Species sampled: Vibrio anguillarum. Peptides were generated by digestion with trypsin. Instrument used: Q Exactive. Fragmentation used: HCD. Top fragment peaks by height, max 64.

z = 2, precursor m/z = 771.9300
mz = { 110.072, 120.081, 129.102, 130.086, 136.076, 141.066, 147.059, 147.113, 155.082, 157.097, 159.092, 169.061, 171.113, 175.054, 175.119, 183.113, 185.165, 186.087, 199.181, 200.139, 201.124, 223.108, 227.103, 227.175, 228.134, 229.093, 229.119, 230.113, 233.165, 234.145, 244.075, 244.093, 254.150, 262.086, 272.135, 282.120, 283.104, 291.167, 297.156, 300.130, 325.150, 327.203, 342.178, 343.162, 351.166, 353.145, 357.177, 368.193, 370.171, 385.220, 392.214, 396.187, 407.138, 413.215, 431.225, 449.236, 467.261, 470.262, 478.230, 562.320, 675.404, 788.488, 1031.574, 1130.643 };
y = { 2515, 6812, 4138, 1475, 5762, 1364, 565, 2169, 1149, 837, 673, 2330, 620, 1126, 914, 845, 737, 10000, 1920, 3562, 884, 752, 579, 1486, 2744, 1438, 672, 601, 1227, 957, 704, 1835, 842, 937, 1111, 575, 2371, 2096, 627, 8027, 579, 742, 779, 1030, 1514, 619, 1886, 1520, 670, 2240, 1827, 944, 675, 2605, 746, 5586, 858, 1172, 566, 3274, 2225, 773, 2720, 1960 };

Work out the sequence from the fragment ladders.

The precursor's neutral mass is 1541.845 Da, given m/z 771.9300 and charge 2+.

Reading from the C-terminal end, the y series starts at water plus a proton (19.018):
y1 147.113: +128.095 = K
y2 234.145: +87.032 = S
y3 291.167: +57.022 = G
y4 392.214: +101.047 = T
y5 449.236: +57.022 = G
y6 562.320: +113.084 = L/I
y7 675.404: +113.084 = L/I
y8 788.488: +113.084 = L/I
y10 1031.574: +243.086 = tentatively D + Q, or E + N, or G + W, order unknown
y11 1130.643: +99.069 = V
MH+ exceeds the last y ion by 412.21, corresponding to residues left unassigned

b series from the N-terminal end, starting value H+ (1.007):
b2 186.087: +185.080 = tentatively A + N, or G + Q, order unknown
b3 300.130: +114.043 = N
b4 413.215: +113.085 = L/I

These steps get as far as (185.080 Da)NLV(243.086 Da)LLLGTGSK, leaving the gaps open. L stands for leucine or isoleucine, which have the same mass.

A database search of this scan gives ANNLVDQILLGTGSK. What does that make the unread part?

AN weighs 185.080, for the gap of 185.080.
DQ weighs 243.086, for the gap of 243.086.
Its calculated mass is 1541.841 Da, and the precursor gives 1541.845.

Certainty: 99%
Annotated peaks:
m/z 186.087: b2
m/z 300.130: b3
m/z 449.236: y5
m/z 129.102: y1-18
m/z 200.139: NL-28 internal
m/z 562.320: y6
m/z 228.134: NL internal
m/z 1031.574: y10
m/z 413.215: b4
m/z 283.104: b3-17
m/z 169.061: b2-17
m/z 385.220: a4
m/z 675.404: y7
m/z 147.113: y1
m/z 291.167: y3
m/z 1130.643: y11
m/z 199.181: IL-28 internal
m/z 357.177: DQI internal
m/z 244.093: DQ internal
m/z 392.214: y4
m/z 227.175: IL internal
m/z 130.086: y1-17
m/z 229.093: NN internal
m/z 470.262: DQIL internal
m/z 272.135: a3
m/z 343.162: VDQ internal
m/z 234.145: y2
m/z 396.187: b4-17
m/z 342.178: NNL internal
m/z 788.488: y8
m/z 431.225: y5-18
m/z 327.203: NLV internal
m/z 171.113: LG internal
m/z 282.120: b3-18